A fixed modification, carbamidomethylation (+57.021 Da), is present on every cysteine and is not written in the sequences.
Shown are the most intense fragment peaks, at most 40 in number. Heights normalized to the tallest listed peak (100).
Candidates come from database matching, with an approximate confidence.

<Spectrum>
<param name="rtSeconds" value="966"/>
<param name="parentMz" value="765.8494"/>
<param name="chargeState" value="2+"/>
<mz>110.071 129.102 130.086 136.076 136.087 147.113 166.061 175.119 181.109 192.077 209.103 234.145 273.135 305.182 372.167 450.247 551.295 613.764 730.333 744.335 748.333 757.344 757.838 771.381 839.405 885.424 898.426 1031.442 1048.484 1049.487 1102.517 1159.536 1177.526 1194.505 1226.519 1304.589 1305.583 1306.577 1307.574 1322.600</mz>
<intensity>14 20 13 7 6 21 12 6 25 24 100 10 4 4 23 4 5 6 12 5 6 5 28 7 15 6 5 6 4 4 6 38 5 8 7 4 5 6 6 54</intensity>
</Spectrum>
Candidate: AHYGGFTVQNEASK with a sodium ion in place of a proton (+21.982 Da); the site is not settled - strong
Species: Mus musculus
Neutral mass: 1529.684 Da
Fragment annotation: b2 at 209.103, y12 at 1322.600, y11 at 1159.536, a2 at 181.109, b3 at 372.167, y1 at 147.113, y1-18 at 129.102, imm. H at 110.071, y1-17 at 130.086, y13^2+ at 730.333, y2 at 234.145, b11 at 1226.519, imm. Y at 136.076, y10 at 1102.517, y12-17 2nd isotope at 1307.574, b11^2+ at 613.764, y12-17 isotope at 1306.577, precursor-17^2+ at 757.344, y12-17 at 1305.583, y8 at 898.426, y3 at 305.182, y12-18 at 1304.589

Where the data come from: Species sampled: Mus musculus. Sample conditions: material: blood plasma. Peptides were generated by digestion with trypsin. MS/MS fragmentation: HCD.